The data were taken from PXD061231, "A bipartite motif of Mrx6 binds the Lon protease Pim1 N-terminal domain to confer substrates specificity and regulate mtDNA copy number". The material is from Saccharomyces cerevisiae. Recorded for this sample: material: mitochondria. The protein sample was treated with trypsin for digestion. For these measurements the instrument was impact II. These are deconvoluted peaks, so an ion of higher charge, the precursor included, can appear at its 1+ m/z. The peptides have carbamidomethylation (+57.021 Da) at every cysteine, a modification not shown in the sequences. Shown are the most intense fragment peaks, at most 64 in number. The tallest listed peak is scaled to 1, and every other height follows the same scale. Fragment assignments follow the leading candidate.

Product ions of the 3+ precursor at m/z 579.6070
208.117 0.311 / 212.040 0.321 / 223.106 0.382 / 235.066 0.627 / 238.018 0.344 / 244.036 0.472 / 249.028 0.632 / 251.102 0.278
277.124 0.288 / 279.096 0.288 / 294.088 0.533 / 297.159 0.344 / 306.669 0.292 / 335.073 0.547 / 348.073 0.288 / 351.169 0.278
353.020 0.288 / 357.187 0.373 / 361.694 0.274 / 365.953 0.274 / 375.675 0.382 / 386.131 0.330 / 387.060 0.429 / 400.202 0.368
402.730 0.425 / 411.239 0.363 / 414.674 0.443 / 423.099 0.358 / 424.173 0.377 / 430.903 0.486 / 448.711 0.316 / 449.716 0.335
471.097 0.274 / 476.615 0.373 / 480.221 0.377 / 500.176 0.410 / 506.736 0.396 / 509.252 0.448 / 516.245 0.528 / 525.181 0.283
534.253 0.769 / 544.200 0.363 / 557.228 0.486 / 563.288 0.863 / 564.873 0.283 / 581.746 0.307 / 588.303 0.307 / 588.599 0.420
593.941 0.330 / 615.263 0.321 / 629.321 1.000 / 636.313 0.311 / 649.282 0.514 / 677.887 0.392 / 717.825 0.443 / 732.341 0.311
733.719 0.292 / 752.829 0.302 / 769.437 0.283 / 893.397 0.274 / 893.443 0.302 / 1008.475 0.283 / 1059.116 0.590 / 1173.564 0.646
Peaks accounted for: {"357.187": "y3-H2O", "386.131": "b4-NH3", "516.245": "b5", "563.288": "y5", "893.397": "y8"}
Ranking:
1) NSSNISGALSENSTNNK: toss-up, 60%